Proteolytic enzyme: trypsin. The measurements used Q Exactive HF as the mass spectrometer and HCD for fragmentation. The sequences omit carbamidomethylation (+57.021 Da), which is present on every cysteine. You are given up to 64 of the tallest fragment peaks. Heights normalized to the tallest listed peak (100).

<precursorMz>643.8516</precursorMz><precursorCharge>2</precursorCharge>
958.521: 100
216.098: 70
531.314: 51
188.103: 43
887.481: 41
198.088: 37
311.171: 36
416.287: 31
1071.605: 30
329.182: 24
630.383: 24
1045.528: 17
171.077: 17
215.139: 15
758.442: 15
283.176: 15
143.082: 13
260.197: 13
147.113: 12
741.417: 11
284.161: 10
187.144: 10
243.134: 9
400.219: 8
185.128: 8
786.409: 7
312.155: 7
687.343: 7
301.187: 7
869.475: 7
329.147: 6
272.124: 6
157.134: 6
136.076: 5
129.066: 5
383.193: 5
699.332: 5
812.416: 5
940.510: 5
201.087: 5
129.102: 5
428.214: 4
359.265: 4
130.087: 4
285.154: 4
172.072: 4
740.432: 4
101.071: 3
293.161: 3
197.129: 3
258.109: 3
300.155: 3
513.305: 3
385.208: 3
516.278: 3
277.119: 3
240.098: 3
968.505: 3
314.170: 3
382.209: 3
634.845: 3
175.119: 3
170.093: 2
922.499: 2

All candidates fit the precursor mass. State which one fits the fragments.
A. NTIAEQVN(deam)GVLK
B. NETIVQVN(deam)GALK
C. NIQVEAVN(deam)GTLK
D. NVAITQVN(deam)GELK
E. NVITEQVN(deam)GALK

(A)

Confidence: 99%
Fragment annotation:
imm. Q	101.071
y1-H2O	129.102
y1-NH3	130.087
y1	147.113
internal IA-CO	157.134
internal IA	185.128
internal TI-CO	187.144
a2	188.103
internal TI-H2O	197.129
b2-H2O	198.088
internal AE	201.087
internal TI	215.139
b2	216.098
internal EQ-H2O	240.098
internal EQ	258.109
y2	260.197
internal VN(deam)G	272.124
a3	301.187
b3-H2O	311.171
b3-NH3	312.155
internal IAE	314.170
internal AEQ	329.147
b3	329.182
y3	359.265
b4-H2O	382.209
b4-NH3	383.193
internal N(deam)GVL	385.208
b4	400.219
y4	416.287
internal AEQV	428.214
y5	531.314
y6	630.383
p-H2O++	634.845
y7-NH3	741.417
y7	758.442
y8-H2O	869.475
y8	887.481
y9-H2O	940.510
y9	958.521
y10	1071.605